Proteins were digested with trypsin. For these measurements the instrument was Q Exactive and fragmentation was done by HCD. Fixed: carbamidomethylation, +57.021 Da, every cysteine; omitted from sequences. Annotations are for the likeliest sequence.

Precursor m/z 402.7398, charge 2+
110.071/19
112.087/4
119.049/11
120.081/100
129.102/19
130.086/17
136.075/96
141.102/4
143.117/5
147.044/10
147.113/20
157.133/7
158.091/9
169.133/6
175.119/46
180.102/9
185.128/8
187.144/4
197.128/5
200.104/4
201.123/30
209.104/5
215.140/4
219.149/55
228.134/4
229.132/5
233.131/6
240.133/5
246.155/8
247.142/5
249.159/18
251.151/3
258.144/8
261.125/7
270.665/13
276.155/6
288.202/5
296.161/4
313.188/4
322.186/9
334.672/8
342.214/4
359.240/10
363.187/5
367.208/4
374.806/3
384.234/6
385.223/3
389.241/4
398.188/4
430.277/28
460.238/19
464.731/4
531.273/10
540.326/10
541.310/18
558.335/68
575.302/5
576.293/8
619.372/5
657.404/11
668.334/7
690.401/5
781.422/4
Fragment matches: 175.119 y1 +R; 246.155 y2 +A; 359.240 y3 +L; 430.277 y4 +A; 558.335 y5 +Q; 657.404 y6 +V; 247.142 b2 +FV; 158.091 y1-NH3; 342.214 y3-NH3; 229.132 b2-H2O; 541.310 b5-H2O; 219.149 a2; 157.133 int(AL-CO); 185.128 int(AL); 200.104 int(QA); 228.134 int(VQ); 313.188 int(QAL); 112.087 imm R-NH3; 120.081 imm F
Putative peptide: FVQALAR (near certain, 99%)
Theoretical neutral mass: 803.4654 Da
Intensity explained: 46%
Measured neutral mass: 803.465 Da
Order taken from the database: none